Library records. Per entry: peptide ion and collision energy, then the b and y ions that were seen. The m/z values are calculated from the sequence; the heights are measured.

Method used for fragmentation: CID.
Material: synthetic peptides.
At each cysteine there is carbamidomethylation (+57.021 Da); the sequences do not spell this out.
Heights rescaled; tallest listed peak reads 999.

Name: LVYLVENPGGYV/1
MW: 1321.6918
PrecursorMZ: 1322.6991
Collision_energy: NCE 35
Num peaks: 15
376.223 20 b(3)
489.307 40 b(4)
492.245 160 y(5)
588.376 50 b(5)
606.288 110 y(6)
717.418 40 b(6)
735.331 50 y(7)
831.461 210 b(7)
834.399 30 y(8)
928.514 50 b(8)
947.483 30 y(9)
985.535 60 b(9)
1042.557 130 b(10)
1110.547 100 y(10)
1205.620 999 b(11)

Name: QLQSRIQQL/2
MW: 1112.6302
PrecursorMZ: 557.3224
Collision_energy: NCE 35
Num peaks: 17
242.150 363 b(2)
260.160 383 y(2)
363.716 20 b(6)++
370.208 172 b(3)
388.219 182 y(3)
427.746 182 b(7)++
436.751 101 y(7)++
457.241 10 b(4)
491.775 999 b(8)++
493.293 81 y(8)++
501.303 151 y(4)
613.342 141 b(5)
657.404 61 y(5)
726.426 252 b(6)
744.436 232 y(6)
854.484 555 b(7)
872.495 252 y(7)

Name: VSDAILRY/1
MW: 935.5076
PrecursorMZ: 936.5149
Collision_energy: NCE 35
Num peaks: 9
338.182 10 y(2)
373.172 20 b(4)
451.266 20 y(3)
486.256 40 b(5)
564.350 20 y(4)
599.340 20 b(6)
635.388 999 y(5)
750.414 40 y(6)
755.441 240 b(7)

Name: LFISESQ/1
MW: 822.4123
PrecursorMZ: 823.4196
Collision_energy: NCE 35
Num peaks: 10
234.108 60 y(2)
261.160 140 b(2)
363.151 70 y(3)
374.244 130 b(3)
450.183 480 y(4)
461.276 180 b(4)
563.267 709 y(5)
590.318 909 b(5)
677.350 999 b(6)
710.336 60 y(6)

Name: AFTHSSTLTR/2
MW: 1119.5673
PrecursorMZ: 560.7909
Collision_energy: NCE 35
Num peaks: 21
175.119 40 y(1)
219.113 100 b(2)
276.167 100 y(2)
320.160 90 b(3)
332.685 20 y(6)++
366.669 10 b(7)++
389.251 80 y(3)
401.214 849 y(7)++
451.738 979 y(8)++
457.219 210 b(4)
490.298 80 y(4)
525.272 260 y(9)++
544.251 250 b(5)
577.330 440 y(5)
631.283 50 b(6)
664.362 999 y(6)
732.331 60 b(7)
801.421 440 y(7)
845.415 80 b(8)
902.469 300 y(8)
946.463 70 b(9)

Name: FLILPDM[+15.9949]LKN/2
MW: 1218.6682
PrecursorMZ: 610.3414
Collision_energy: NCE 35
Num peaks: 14
261.160 350 b(2)
367.181 20 y(6)++
374.244 579 b(3)
423.723 20 y(7)++
487.328 250 b(4)
521.275 40 y(4)
536.807 20 y(9)++
544.315 50 b(9)++
584.381 20 b(5)
636.302 10 y(5)
733.355 999 y(6)
846.443 440 b(7)
959.527 390 b(8)
1087.622 80 b(9)

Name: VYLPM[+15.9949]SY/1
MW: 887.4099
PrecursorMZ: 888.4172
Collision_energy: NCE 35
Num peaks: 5
416.149 20 y(3)
513.201 999 y(4)
620.311 30 b(5)
626.285 170 y(5)
707.343 150 b(6)

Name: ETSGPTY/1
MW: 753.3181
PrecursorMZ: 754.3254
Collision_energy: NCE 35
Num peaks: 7
283.129 49 y(2)
380.182 828 y(3)
437.203 414 y(4)
472.204 24 b(5)
524.235 999 y(5)
573.251 414 b(6)
625.283 49 y(6)

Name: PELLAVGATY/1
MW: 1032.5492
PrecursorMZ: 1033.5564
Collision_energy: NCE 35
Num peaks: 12
340.187 255 b(3)
411.187 71 y(4)
453.271 153 b(4)
510.256 194 y(5)
524.308 489 b(5)
581.293 275 y(6)
623.376 999 b(6)
680.398 265 b(7)
694.377 71 y(7)
751.435 856 b(8)
807.461 122 y(8)
852.483 724 b(9)

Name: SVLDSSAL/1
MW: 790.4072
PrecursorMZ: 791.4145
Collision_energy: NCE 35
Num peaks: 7
377.203 27 y(4)
415.219 96 b(4)
492.230 110 y(5)
502.251 137 b(5)
589.283 301 b(6)
605.314 301 y(6)
660.320 999 b(7)

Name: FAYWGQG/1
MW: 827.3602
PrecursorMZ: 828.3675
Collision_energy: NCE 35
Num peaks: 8
261.119 30 y(3)
382.176 200 b(3)
447.199 310 y(4)
568.255 450 b(4)
610.262 430 y(5)
625.277 430 b(5)
681.299 20 y(6)
753.336 999 b(6)

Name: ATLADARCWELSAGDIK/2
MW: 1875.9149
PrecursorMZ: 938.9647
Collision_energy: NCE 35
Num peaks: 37
357.213 20 b(4)
375.224 20 y(3)
416.724 20 y(8)++
432.245 60 y(4)
503.282 80 y(5)
509.764 10 y(9)++
543.277 20 b(6)
587.769 20 b(10)++
589.779 10 y(10)++
590.314 170 y(6)
644.311 30 b(11)++
687.827 50 b(12)++
699.378 70 b(7)
703.398 999 y(7)
723.346 40 b(13)++
751.856 30 b(14)++
760.862 30 y(13)++
796.380 50 y(14)++
809.370 100 b(15)++
832.441 80 y(8)
852.922 90 y(15)++
859.409 40 b(8)
865.912 20 b(16)++
903.446 40 y(16)++
1018.520 60 y(9)
1045.488 130 b(9)
1174.531 360 b(10)
1178.551 60 y(10)
1287.615 380 b(11)
1334.652 30 y(11)
1374.647 130 b(12)
1405.689 50 y(12)
1445.684 160 b(13)
1502.706 70 b(14)
1520.716 60 y(13)
1617.733 939 b(15)
1730.817 130 b(16)

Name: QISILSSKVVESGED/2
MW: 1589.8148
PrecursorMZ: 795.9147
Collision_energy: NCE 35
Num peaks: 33
242.150 65 b(2)
263.087 43 y(2)
320.109 87 y(3)
329.182 43 b(3)
407.141 282 y(4)
429.258 43 b(8)++
442.266 43 b(4)
475.227 22 y(9)++
528.327 87 b(10)++
536.183 326 y(5)
555.350 130 b(5)
575.285 43 y(11)++
592.848 87 b(11)++
635.252 282 y(6)
636.364 109 b(12)++
642.382 65 b(6)
664.875 195 b(13)++
675.343 130 y(13)++
729.414 999 b(7)
731.885 239 y(14)++
734.320 326 y(7)
857.509 109 b(8)
862.415 130 y(8)
949.447 174 y(9)
956.578 174 b(9)
1036.479 348 y(10)
1055.646 586 b(10)
1149.563 239 y(11)
1184.688 478 b(11)
1262.647 87 y(12)
1271.721 152 b(12)
1328.742 65 b(13)
1349.679 152 y(13)